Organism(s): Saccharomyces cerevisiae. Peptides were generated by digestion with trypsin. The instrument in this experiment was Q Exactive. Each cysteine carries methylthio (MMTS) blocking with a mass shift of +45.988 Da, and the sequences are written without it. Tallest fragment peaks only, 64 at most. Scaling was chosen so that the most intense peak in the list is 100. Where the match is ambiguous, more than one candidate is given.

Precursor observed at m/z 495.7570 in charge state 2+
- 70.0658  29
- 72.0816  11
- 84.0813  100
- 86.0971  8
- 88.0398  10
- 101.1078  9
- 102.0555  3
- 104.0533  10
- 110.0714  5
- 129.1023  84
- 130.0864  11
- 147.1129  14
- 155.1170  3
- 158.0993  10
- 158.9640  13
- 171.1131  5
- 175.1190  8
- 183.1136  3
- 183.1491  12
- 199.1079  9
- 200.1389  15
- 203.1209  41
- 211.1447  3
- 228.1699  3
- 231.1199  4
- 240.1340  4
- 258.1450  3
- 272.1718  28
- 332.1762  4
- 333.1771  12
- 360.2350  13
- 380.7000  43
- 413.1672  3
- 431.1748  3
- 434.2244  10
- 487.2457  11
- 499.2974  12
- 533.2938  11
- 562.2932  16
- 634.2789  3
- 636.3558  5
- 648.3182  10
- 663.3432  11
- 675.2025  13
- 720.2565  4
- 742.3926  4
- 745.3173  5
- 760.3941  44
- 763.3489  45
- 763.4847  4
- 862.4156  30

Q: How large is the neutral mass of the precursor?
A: 989.499 Da. Working: subtract the proton mass 1.00728 from the m/z, then multiply by 2.

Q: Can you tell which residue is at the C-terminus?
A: Lysine, i.e. K.

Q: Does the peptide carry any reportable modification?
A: No, none.

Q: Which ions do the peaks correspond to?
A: 147.1129 y1 +K, 333.1771 y3 +GE, 434.2244 y4 +T, 533.2938 y5 +V, 648.3182 y6 +D, 763.3489 y7 +D, 862.4156 y8 +V, 228.1699 b2 +KV, 129.1023 y1-18, 130.0864 y1-17, 258.1450 y2-18, 211.1447 b2-17, 101.1078 a1, 487.2457 p-17(2+), 431.1748 int(DDVT), 72.0816 immonium V, 84.0813 immonium K-17, 88.0398 immonium D, 102.0555 immonium E

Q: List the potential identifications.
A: KVDDVTGEK - 99%

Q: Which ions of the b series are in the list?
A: b2.

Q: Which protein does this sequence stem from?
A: DNA replication licensing factor MCM6 (MCM6, P53091), residues 102 to 110.

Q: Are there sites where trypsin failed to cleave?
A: Cleavage was missed after K1, for a total of 1.

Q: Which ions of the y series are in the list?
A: y1, y3, y4, y5, y6, y7 and y8.